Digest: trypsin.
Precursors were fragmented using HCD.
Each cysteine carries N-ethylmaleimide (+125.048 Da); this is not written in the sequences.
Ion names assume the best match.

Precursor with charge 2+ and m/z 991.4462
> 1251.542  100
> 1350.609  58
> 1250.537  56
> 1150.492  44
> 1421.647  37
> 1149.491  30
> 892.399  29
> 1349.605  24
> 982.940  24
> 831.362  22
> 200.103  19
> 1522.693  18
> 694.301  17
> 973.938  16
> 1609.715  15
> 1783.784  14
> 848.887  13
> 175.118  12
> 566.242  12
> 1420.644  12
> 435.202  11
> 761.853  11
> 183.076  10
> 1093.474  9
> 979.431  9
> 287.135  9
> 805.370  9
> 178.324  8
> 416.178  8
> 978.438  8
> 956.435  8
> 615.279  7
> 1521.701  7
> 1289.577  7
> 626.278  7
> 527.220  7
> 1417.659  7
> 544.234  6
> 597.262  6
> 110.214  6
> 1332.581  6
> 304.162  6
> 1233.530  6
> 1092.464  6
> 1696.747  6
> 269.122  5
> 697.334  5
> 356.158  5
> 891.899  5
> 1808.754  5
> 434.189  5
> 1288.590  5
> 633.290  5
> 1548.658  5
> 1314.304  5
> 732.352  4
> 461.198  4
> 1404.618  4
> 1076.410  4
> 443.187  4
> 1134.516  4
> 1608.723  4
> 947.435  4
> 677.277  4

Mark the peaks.
175.118 y1 +R, 304.162 y2 +E, 435.202 y3 +M, 566.242 y4 +M, 694.301 y5 +Q, 831.362 y6 +H, 1092.464 y8 +NF, 1149.491 y9 +G, 1250.537 y10 +T, 1349.605 y11 +V, 1420.644 y12 +A, 1521.701 y13 +T, 1608.723 y14 +S, 891.899 y16 2+ +SS, 200.103 b2 +AQ, 287.135 b3 +S, 461.198 b5 +SS, 732.352 b8 +TAV, 1288.590 b13, 677.277 y5-NH3, 1332.581 y11-NH3, 183.076 b2-NH3, 269.122 b3-H2O, 356.158 b4-H2O, 443.187 b5-H2O, 544.234 b6-H2O, 982.940 p-NH3 2+

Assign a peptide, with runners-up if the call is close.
{"AQSSSTAVTGNFHQMMER": 0.99}

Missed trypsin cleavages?
The peptide contains none.

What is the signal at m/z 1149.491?
What appears at m/z 1149.491 is y9, namely the last 9 residues (GNFHQMMER), charge 1+.